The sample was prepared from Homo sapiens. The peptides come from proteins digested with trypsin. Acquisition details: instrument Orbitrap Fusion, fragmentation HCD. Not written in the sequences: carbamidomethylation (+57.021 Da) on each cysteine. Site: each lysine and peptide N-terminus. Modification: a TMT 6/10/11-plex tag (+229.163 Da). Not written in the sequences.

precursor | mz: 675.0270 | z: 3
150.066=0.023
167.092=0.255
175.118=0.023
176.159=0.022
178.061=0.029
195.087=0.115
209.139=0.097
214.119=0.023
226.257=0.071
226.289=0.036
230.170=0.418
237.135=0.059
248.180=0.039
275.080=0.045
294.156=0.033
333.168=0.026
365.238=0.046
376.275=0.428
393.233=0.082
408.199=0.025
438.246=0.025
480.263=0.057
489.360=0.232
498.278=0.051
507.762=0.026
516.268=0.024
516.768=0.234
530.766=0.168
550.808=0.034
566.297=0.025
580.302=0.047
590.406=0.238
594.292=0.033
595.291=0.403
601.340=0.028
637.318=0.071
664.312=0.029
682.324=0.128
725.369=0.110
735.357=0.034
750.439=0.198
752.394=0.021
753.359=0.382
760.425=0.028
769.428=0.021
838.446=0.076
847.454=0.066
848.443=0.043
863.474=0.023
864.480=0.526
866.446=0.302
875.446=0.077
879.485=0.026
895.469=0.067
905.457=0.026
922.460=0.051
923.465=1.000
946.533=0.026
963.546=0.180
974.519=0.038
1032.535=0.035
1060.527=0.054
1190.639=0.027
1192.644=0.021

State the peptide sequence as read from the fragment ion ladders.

Charge 3+ and m/z 675.0270 put the neutral mass of the precursor at 2022.059 Da.

y ladder as read from the C-terminus, with water plus a proton (19.018) as the base:
y1 376.275: +357.257 = K(+229.16)
y2 489.360: +113.085 = L/I
y3 590.406: +101.046 = T
y4 750.439: +160.033 = C(+57.02)
y5 864.480: +114.041 = N
y6 963.546: +99.066 = V
Subtracting the last y ion from MH+: 1059.52 = residues not identified by this step

Reading the b ions from the N-terminus, with a proton (1.007) as the start:
b1 393.233: +392.226 = Y with the terminal +229.16
b2 480.263: +87.030 = S
b3 595.291: +115.028 = tentatively D
b4 682.324: +87.033 = S
b5 753.359: +71.035 = A
b6 866.446: +113.087 = L/I
b7 923.465: +57.019 = G
b8 1060.527: +137.062 = H

These singly charged ions give only part of the sequence: YS[gap 115.028]SALGHVNCTLK. Leu and Ile weigh the same, so both are written L.

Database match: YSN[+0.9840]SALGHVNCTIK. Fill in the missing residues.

N[+0.9840] weighs 115.027, for the gap of 115.028.
Its calculated mass is 2022.061 Da, and the precursor gives 2022.059.

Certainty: confident, 99%
Fragment matches: 376.275 [y(1)] | 489.360 [y(2)] | 590.406 [y(3)] | 750.439 [y(4)] | 864.480 [y(5)] | 963.546 [y(6)] | 550.808 [y(7)++] | 393.233 [b(1)] | 480.263 [b(2)] | 595.291 [b(3)] | 682.324 [b(4)] | 753.359 [b(5)] | 866.446 [b(6)] | 923.465 [b(7)] | 1060.527 [b(8)] | 530.766 [b(8)++] | 580.302 [b(9)++] | 637.318 [b(10)++] | 847.454 [y(5)-NH3] | 664.312 [b(4)-H2O] | 735.357 [b(5)-H2O] | 848.443 [b(6)-H2O] | 905.457 [b(7)-H2O] | 365.238 [a(1)] | 725.369 [a(5)] | 838.446 [a(6)] | 895.469 [a(7)] | 1032.535 [a(8)] | 167.092 [int(GH-CO)] | 195.087 [int(GH)] | 209.139 [int(HV-CO)] | 214.119 [int(VN)] | 237.135 [int(HV)] | 275.080 [int(NC)] | 294.156 [int(GHV)] | 408.199 [int(GHVN)] | 230.170 [tag ion]